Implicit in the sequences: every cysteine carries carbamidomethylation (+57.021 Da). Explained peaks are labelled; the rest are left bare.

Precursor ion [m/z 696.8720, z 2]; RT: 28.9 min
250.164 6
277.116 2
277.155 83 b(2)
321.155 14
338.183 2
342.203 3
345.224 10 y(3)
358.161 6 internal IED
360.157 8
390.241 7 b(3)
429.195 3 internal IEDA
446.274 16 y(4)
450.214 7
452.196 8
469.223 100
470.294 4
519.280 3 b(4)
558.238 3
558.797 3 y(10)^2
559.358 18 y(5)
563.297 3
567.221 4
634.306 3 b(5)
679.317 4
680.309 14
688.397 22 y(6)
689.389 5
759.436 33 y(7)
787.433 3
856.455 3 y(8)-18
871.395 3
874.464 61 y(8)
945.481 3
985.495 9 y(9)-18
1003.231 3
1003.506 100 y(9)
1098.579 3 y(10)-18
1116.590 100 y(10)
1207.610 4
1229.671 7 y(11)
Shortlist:
  YLIEDAELTIGR (0.99)
Monoisotopic mass: 1391.7296 Da; Mass error: -0.1 ppm; Protein: diguanylate cyclase (MXAN_1525, Q1DC46); Position in protein: 99-110; Protein's organism: Myxococcus xanthus; Precursor neutral mass: 1391.729 Da
Likely also present: LEHAFASDPSSAAYKPLAEAYLSMGR/4 at m/z 696.34, with 450.214 (y(4)); 563.297 (y(5)); 871.395 (b(8)); 1207.610 (y(11))

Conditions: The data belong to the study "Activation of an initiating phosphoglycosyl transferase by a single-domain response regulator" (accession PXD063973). Taxon: Myxococcus xanthus DK 1622. Conditions of this sample: strain: DK1622 background; material: cells. The digesting enzyme was trypsin. Acquisition details: instrument Orbitrap Exploris 480, fragmentation HCD.